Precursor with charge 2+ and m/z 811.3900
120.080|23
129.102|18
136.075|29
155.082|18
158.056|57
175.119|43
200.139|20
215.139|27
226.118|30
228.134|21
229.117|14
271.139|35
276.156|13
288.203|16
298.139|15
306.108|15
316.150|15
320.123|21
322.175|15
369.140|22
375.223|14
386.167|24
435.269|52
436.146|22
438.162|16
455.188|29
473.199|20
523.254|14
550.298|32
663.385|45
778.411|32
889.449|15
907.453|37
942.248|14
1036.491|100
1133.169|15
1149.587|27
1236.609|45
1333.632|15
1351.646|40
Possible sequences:
- [Carbamyl]-NLDSLEEDLDFLR (0.99)
Chemical formula: C69H108N18O27 | Bonds covered: 12 of 12 | Taxon: Homo sapiens | Precursor neutral mass: 1620.765 Da | Residues the ladder does not order: none
Labelled peaks:
120.080|23 [imm(F)]
129.102|18 [n/a]
136.075|29 [n/a]
155.082|18 [n/a]
158.056|57 [b1]
175.119|43 [y1]
200.139|20 [n/a]
215.139|27 [n/a]
226.118|30 [n/a]
228.134|21 [n/a]
229.117|14 [LD internal]
271.139|35 [b2]
276.156|13 [n/a]
288.203|16 [y2]
298.139|15 [LDS-H2O internal]
306.108|15 [n/a]
316.150|15 [LDS internal]
320.123|21 [n/a]
322.175|15 [n/a]
369.140|22 [b3-NH3]
375.223|14 [n/a]
386.167|24 [b3]
435.269|52 [y3]
436.146|22 [n/a]
438.162|16 [n/a]
455.188|29 [b4-H2O]
473.199|20 [b4]
523.254|14 [n/a]
550.298|32 [y4]
663.385|45 [y5]
778.411|32 [y6]
889.449|15 [y7-H2O]
907.453|37 [y7]
942.248|14 [n/a]
1036.491|100 [y8]
1133.169|15 [n/a]
1149.587|27 [y9]
1236.609|45 [y10]
1333.632|15 [y11-H2O]
1351.646|40 [y11]

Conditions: The material is from Homo sapiens. Recorded for this sample: clinical group: histologically normal; time: adult; material: monocytes; extract: basic reversed-phase peptide fractionation; method: basic reversed-phase fractionation, LTQ Orbitrap Elite; fraction: 16. Digestion of the proteins employed trypsin. Note that fragmentation was by HCD.